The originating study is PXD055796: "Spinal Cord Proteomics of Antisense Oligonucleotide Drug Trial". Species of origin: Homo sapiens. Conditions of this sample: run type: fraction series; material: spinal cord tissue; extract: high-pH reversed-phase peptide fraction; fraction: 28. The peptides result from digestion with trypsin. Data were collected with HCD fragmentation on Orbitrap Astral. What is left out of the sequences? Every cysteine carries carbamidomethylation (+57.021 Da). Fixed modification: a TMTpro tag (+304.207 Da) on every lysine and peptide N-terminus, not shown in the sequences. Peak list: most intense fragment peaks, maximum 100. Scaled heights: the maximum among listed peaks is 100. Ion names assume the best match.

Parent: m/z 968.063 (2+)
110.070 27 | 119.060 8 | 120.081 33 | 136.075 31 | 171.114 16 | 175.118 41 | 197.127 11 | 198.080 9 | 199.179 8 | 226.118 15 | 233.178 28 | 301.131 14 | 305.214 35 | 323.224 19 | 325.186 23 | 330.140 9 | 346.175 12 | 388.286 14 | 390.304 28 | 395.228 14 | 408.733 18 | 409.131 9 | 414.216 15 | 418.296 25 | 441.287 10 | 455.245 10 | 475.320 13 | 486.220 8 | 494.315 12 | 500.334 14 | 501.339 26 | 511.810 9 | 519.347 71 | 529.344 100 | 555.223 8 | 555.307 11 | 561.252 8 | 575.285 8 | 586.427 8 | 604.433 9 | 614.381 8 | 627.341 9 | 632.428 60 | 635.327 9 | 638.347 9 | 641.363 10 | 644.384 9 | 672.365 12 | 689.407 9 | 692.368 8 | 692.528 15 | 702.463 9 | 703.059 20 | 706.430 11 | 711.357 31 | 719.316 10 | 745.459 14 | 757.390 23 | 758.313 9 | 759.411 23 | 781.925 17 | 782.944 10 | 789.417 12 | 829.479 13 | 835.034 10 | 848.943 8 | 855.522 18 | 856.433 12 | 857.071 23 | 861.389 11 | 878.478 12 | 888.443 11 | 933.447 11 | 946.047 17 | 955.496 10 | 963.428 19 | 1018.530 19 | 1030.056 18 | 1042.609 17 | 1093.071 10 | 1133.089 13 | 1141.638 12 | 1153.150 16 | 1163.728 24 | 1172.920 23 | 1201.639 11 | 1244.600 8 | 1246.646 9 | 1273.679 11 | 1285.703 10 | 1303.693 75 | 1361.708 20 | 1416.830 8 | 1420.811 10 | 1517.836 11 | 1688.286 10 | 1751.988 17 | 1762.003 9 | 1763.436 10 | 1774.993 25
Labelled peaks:
ion	m/z
y1	175.118
y4	529.344
y5	644.384
y7	878.478
y11	1303.693
y13	1517.836
y13(2+)	759.411
b1	418.296
b2	519.347
b3	632.428
y5-17	627.341
y11-18	1285.703
b2-18	501.339
a1	390.304
a3	604.433
int(PVQ)	325.186
immonium F	120.081
cleaved tag	305.214
What it could be:
* ITIPVQTFSN[+0.9840]LQIR	98%
Calculated mass: 1934.1162 Da; Backbone bonds with an ion: 7 of 13; Organism: Homo sapiens; Measured neutral mass: 1934.111 Da; Order not fixed by the main ion series: P4-T7, F8-S9, L11-I13